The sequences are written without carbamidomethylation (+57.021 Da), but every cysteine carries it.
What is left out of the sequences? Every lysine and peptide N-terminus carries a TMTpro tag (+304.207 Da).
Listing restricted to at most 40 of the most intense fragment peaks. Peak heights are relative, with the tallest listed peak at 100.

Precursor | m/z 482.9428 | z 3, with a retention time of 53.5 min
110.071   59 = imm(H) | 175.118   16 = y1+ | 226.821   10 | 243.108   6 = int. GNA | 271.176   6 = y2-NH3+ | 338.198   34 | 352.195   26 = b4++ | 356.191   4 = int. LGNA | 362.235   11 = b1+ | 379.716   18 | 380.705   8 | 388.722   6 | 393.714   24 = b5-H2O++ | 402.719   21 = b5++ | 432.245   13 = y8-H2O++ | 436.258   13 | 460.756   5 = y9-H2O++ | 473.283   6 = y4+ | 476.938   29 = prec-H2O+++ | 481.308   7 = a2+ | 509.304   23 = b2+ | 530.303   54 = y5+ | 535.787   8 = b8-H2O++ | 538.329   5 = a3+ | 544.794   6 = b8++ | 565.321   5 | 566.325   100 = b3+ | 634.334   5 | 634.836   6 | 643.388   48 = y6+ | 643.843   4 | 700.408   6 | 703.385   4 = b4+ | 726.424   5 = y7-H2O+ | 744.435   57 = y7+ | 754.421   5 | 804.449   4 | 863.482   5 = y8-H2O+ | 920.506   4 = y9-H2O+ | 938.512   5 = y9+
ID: GFGHTLGNALR
Probability correct: 99%
Modifications: only the fixed ones | Elemental formula: C58[13C]7H104N18[15N]2O17 | Theoretical neutral mass: 1445.8064 Da | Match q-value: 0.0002 | Observed mass: 1445.807 Da | Order taken from the database: A9-L10

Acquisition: Proteins were cut into peptides with trypsin. The experiment used Orbitrap Fusion Lumos as its mass spectrometer.